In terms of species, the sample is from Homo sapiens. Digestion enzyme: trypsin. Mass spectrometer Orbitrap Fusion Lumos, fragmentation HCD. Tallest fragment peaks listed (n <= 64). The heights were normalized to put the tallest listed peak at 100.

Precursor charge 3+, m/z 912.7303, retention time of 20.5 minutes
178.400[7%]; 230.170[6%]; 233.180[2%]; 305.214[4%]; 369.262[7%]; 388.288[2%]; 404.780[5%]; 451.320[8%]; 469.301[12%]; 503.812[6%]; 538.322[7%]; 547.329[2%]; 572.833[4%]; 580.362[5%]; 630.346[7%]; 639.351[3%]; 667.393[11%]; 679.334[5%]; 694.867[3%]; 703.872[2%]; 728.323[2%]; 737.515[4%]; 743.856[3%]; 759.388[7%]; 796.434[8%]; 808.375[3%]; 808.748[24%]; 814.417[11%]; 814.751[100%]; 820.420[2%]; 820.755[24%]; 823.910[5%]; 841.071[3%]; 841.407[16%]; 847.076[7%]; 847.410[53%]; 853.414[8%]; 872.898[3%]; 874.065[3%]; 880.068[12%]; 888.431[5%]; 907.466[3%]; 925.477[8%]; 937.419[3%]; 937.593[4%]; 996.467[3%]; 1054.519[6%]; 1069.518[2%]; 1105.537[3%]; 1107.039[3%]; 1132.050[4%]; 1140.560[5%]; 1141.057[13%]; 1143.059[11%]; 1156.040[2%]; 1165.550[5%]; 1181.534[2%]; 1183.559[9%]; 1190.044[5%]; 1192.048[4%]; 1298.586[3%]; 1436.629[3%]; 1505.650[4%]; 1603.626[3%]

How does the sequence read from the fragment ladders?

Precursor m/z 912.7303, charge 3+, neutral mass 2735.169 Da.

Here is the y series, read from the C-terminus and starting from water plus a proton (19.018):
y1 451.320: +432.302 = K(+304.21)
y2 580.362: +129.042 = E
y3 667.393: +87.031 = S
y4 796.434: +129.041 = E
y5 925.477: +129.043 = E
y6 1054.519: +129.042 = E
y7 1183.559: +129.040 = E
y8 1298.586: +115.027 = D
Subtract the last y ion from the whole peptide (MH+): 1437.59 = a stretch of undetermined residues

b series (read from the N-terminus; start 1.007, a proton):
b1 737.515: +736.508 = K(+304.21) with the terminal +304.21
b3 937.593: +200.078 = a gap, perhaps A + E

Given the precursor mass, the b ion at 937.593 and the y ion at 1298.586 break bonds that are 501.00 apart: a stretch of undetermined residues

Sequence with mass gaps: (+304.21)-K(+304.21)<200.078><501.00>DEEEESEK(+304.21).

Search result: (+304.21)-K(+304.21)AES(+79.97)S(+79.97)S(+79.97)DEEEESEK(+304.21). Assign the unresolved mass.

AE weighs 200.080, for the gap of 200.078.
S(+79.97)S(+79.97)S(+79.97) weighs 500.995, for the gap of 501.00.
Its calculated mass is 2735.169 Da, and the precursor gives 2735.169.

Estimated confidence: 99%
Fragment annotation: 451.320 y1; 580.362 y2; 667.393 y3; 796.434 y4; 925.477 y5; 1054.519 y6; 1183.559 y7; 1298.586 y8; 737.515 b1; 369.262 b1++; 404.780 b2++; 937.593 b3; 469.301 b3++; 907.466 y5-H2O; 1165.550 y7-H2O; 503.812 b4-H3PO4++; 728.323 b7-H3PO4++; 880.068 prec-H3PO4+++; 305.214 whole tag